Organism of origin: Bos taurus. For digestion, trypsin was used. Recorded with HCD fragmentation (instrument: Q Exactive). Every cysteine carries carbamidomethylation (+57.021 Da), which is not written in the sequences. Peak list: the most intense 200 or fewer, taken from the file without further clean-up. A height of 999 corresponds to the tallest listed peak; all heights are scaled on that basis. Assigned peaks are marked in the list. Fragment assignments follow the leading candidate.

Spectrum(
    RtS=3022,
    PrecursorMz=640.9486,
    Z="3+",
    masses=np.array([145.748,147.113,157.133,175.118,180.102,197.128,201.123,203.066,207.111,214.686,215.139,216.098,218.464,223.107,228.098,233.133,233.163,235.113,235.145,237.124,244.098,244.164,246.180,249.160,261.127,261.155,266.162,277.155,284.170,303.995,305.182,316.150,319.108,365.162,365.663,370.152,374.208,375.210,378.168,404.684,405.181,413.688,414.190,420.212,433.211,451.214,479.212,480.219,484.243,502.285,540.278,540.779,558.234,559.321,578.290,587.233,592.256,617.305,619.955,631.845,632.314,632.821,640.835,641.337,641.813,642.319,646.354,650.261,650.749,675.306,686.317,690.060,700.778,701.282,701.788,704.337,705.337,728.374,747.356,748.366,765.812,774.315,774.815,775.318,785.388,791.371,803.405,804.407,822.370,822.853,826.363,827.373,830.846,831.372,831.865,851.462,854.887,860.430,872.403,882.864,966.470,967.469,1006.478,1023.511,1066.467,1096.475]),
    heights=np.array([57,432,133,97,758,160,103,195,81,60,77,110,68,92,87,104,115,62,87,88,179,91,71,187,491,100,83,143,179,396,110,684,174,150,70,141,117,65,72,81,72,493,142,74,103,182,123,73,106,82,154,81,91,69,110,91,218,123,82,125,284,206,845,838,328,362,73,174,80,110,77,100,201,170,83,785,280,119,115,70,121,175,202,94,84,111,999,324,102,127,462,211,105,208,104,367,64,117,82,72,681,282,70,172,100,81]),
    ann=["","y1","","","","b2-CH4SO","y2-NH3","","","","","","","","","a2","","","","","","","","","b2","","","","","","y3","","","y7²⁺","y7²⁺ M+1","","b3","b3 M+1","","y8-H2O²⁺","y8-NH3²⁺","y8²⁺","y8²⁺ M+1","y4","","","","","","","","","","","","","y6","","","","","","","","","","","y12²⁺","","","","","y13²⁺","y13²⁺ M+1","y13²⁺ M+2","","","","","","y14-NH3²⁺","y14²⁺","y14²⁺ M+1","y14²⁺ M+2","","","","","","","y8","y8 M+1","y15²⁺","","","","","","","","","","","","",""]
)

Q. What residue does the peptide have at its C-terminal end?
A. Lysine, K.

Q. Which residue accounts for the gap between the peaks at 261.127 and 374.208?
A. The spacing comes out at 113.081. That corresponds to leucine or isoleucine (L/I), residue mass 113.084.

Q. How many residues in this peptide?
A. The peptide has 17 residues.

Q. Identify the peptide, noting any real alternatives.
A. IM[Oxidation]LFTNEDDPHGDDSAK - 0.99

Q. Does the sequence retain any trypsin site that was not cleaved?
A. Count: 0.

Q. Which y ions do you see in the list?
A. y1, y3, y4, y6, y7, y8, y12, y13, y14 and y15.

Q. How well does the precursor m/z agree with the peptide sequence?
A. Referenced to the computed m/z of 640.9475, the error is +1.7 ppm.

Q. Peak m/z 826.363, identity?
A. m/z 826.363, ion y8, the last 8 residues (PHGDDSAK), charge 1+.